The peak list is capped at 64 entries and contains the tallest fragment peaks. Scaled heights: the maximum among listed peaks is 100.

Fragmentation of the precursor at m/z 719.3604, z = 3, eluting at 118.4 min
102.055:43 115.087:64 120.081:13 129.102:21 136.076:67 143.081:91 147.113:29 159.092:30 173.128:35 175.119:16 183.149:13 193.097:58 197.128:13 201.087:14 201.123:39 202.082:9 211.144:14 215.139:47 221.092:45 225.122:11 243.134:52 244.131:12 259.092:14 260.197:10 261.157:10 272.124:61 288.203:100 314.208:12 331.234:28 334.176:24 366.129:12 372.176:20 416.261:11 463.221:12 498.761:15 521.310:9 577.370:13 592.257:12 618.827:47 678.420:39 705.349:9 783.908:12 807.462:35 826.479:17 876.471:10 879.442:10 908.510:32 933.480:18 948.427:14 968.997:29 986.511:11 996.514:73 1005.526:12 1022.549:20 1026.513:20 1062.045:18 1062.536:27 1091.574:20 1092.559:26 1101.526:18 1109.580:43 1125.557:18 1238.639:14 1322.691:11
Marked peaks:
* 147.113 = y1
* 260.197 = y2
* 331.234 = y3
* 577.370 = y5
* 678.420 = y6
* 807.462 = y7
* 908.510 = y8
* 1022.549 = y9
* 1109.580 = y10
* 1322.691 = y13
* 221.092 = b2
* 334.176 = b3
* 463.221 = b4
* 592.257 = b5
* 705.349 = b6
* 948.427 = b9
* 129.102 = y1-H2O
* 314.208 = y3-NH3
* 1005.526 = y9-NH3
* 1091.574 = y10-H2O
* 1092.559 = y10-NH3
* 193.097 = a2
* 244.131 = internal GVS
* 372.176 = internal LEE
* 102.055 = Imm-E
* 120.081 = Imm-F
* 136.076 = Imm-Y
Putative peptide: GYLEELEGGVSNTETFVAIK 0.99
PTMs: none
Molecular formula: C96H150N22O34
Calculated monoisotopic mass: 2155.0685 Da
Precursor mass error: -4.2 ppm
Intensity explained: 40%
Bonds covered: 16 of 19
Order taken from the database: G1-Y2, F16-V17

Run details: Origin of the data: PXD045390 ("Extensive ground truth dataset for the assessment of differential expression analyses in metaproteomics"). Protein cleavage by trypsin. Data were collected with HCD fragmentation on Orbitrap Exploris 480.